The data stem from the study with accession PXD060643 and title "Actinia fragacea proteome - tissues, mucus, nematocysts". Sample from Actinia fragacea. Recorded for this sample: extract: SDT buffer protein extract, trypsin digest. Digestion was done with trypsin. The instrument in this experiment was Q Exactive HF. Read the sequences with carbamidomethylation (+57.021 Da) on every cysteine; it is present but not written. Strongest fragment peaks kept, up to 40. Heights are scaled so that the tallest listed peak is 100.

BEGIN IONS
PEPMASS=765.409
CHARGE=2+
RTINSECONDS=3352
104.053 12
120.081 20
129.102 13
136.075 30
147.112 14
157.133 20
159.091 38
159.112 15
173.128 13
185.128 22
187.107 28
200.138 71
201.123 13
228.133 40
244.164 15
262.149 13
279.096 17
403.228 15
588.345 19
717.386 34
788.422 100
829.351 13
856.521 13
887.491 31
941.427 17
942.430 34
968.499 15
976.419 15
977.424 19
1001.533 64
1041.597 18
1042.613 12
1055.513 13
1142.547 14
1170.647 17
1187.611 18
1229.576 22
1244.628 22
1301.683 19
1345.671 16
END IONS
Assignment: ALTGWNVAEAAAISR
Estimated confidence: very high
Modified residues: none | Molecular formula: C67H108N20O21 | Explained intensity: 44% | Backbone bonds with an ion: 9 of 14 | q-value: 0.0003 | Residues the ladder does not order: A1-L2, A10-I13, S14-R15
Matched peaks:
157.13,a2
159.09,imm W
173.13,IS-CO internal
185.13,b2
201.12,IS internal
262.15,y2
588.35,y6
717.39,y7
788.42,y8
887.49,y9
1001.53,y10
1187.61,y11
1244.63,y12
1345.67,y13